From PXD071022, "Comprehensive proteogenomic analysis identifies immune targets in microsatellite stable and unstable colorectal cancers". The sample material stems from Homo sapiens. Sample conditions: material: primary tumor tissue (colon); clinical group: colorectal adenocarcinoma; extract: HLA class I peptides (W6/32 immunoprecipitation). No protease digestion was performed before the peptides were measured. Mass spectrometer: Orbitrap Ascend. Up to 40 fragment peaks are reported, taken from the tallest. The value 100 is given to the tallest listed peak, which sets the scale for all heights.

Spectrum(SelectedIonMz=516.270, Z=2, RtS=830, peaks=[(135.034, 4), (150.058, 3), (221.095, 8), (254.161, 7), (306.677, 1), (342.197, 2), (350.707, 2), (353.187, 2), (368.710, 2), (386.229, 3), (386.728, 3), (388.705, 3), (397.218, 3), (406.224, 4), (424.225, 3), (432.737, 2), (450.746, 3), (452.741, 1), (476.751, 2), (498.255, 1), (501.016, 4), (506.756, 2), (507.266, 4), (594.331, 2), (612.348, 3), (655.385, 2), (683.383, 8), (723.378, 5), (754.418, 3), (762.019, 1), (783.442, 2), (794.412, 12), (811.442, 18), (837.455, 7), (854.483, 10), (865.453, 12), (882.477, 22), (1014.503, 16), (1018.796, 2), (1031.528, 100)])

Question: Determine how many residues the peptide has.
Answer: It has 9 residues.

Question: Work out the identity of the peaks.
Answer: 150.058 -> y1, 221.095 -> y2, 254.161 -> b2, 612.348 -> b5, 306.677 -> b5^2, 683.383 -> b6, 342.197 -> b6^2, 811.442 -> b7, 406.224 -> b7^2, 882.477 -> b8, 594.331 -> b5-H2O, 794.412 -> b7-NH3, 397.218 -> b7-H2O^2, 865.453 -> b8-NH3, 432.737 -> b8-H2O^2, 655.385 -> a6, 783.442 -> a7, 854.483 -> a8, 507.266 -> prec-H2O^2, 1031.528 -> prec

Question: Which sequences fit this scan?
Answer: RPKTEAQAM (confident, 99%)